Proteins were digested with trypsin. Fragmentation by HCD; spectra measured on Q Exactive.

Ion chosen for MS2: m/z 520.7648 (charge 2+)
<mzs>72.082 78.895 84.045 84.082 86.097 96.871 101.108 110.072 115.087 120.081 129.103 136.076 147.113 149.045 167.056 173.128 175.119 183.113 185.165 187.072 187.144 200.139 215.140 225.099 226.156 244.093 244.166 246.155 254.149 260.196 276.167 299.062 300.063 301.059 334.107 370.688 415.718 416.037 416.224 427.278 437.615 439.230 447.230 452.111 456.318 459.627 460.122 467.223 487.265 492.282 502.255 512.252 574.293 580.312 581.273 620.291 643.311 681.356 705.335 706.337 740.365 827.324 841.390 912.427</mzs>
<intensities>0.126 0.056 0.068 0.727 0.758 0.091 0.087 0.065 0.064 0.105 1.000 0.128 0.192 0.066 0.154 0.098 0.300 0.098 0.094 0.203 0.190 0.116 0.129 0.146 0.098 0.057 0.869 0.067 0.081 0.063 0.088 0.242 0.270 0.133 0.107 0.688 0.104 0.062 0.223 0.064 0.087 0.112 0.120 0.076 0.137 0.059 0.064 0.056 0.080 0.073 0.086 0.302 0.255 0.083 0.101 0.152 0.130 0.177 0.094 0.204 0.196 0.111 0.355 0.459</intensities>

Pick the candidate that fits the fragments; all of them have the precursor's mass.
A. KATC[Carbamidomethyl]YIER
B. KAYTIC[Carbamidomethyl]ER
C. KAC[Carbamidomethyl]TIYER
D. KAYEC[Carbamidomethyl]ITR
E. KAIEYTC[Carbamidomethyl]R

C.

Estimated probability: 99%
Peaks accounted for:
mz,ion
175.119,y1
467.223,y3
580.312,y4
681.356,y5
841.390,y6
912.427,y7
200.139,b2
183.113,b2-NH3
101.108,a1
512.252,prec-NH3^2+
84.045,immonium E-H2O
84.082,immonium K-NH3
86.097,immonium L/I
136.076,immonium Y
Further peaks fit a co-eluting peptide: DAM[Oxidation]MSAPGSR, charge 2, m/z 519.72; its peaks: b2 187.072, b3 334.107, y4 416.224, y5 487.265, y6 574.293, y7 705.335